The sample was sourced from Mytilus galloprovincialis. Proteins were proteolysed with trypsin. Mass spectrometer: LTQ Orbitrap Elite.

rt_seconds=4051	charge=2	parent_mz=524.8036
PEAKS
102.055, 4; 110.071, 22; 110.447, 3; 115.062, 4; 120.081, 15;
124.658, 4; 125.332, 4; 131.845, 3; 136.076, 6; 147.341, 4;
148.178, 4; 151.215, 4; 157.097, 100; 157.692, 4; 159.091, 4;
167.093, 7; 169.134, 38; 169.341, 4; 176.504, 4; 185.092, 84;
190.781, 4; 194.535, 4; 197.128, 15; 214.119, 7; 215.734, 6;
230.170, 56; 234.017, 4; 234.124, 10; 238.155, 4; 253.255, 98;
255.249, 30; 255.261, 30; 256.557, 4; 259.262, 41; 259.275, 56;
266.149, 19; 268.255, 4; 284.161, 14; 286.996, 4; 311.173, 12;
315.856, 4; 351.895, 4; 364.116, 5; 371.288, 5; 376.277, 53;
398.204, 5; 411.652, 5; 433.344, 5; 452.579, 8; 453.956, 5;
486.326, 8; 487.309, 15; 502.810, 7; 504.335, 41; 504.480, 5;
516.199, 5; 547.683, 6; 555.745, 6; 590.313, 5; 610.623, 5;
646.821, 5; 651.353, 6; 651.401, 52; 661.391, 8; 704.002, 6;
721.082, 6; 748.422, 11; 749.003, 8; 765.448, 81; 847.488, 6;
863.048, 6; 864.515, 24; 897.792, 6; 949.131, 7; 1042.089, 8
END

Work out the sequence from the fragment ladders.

Precursor m/z 524.8036, charge 2+, neutral mass 1047.593 Da.

y series, C-terminal residue first, counted from water plus a proton (19.018):
y1 376.277: +357.259 = K(+229.16)
y2 504.335: +128.058 = Q
y3 651.401: +147.066 = F
y4 765.448: +114.047 = N
y5 864.515: +99.067 = V
Subtract the last y ion from the whole peptide (MH+): 184.08 = possibly P + S (order not shown)

Start at 1.007 (a proton) and follow the b series from the N-terminus:
b2 185.092: +184.085 = possibly P + S (order not shown)
b3 284.161: +99.069 = V
b4 398.204: +114.043 = N
Difference between MH+ less water and the last b ion: 632.39 = a stretch of undetermined residues

Partial sequence: <184.085>VNFQK[TMT6plex].

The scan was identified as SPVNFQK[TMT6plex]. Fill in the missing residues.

184.085 = SP (calculated 184.085)
Whole peptide: calculated 1047.592 Da, measured 1047.593.

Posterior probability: 0.98
What each peak is: 376.277: y(1), 504.335: y(2), 651.401: y(3), 765.448: y(4), 864.515: y(5), 185.092: b(2), 284.161: b(3), 398.204: b(4), 486.326: y(2)-H2O, 487.309: y(2)-NH3, 748.422: y(4)-NH3, 847.488: y(5)-NH3, 266.149: b(3)-H2O, 157.097: a(2), 169.134: int PV-CO, 197.128: int PV, 214.119: int VN, 311.173: int PVN, 120.081: imm F, 230.170: tag ion